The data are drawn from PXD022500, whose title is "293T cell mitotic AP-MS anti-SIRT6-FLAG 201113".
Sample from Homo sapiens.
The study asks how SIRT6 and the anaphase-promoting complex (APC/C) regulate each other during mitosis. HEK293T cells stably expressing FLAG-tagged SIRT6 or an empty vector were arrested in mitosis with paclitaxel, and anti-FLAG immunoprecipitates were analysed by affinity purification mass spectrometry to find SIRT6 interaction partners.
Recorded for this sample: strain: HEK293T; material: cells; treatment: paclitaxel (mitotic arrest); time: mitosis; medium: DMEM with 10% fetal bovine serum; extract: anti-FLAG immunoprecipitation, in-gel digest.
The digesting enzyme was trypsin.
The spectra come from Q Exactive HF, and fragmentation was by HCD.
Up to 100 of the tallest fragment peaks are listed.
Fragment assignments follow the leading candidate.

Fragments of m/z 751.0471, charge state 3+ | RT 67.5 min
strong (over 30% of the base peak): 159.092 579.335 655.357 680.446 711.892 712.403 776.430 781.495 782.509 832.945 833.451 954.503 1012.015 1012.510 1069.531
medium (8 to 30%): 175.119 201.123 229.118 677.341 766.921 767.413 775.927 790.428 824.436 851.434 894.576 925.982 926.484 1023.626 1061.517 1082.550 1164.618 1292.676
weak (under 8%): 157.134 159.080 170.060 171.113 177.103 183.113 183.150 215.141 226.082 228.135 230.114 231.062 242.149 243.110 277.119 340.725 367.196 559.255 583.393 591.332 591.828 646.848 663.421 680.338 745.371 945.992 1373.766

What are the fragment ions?
175.119 y(1) +R; 579.335 y(4) +FTR; 591.332 y(9)^2; 655.357 y(10)^2 +Q; 711.892 y(11)^2 +I; 775.927 y(12)^2 +Q; 832.945 y(13)^2 +N; 925.982 y(14)^2 +W; 954.503 y(15)^2 +G; 1012.015 y(16)^2 +D; 1069.531 y(17)^2 +D; 229.118 b(2) +LD; 677.341 y(5)-NH3; 790.428 y(6)-NH3; 1164.618 y(9)-NH3; 1292.676 y(10)-NH3; 646.848 y(10)-NH3^2; 766.921 y(12)-H2O^2; 767.413 y(12)-NH3^2; 824.436 y(13)-NH3^2; 945.992 y(15)-NH3^2; 201.123 a(2); 745.371 p-NH3^3; 228.135 int(NL); 231.062 int(DD); 242.149 int(QI); 243.110 int(NQ); 159.092 immonium W; 776.430 y(12)^2 M+1; 833.451 y(13)^2 M+1; 926.484 y(14)^2 M+1; 1012.510 y(16)^2 M+1

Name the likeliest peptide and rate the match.
LDDGWNQIQFNLLDFTRR
Match probability: 99%

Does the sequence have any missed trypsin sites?
Total missed: 1 (after R17).

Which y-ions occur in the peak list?
y1, y4, y9, y10, y11, y12, y13, y14, y15, y16 and y17.

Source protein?
Cilia- and flagella-associated protein 20 (CFAP20, Q9Y6A4), residues 125 to 142.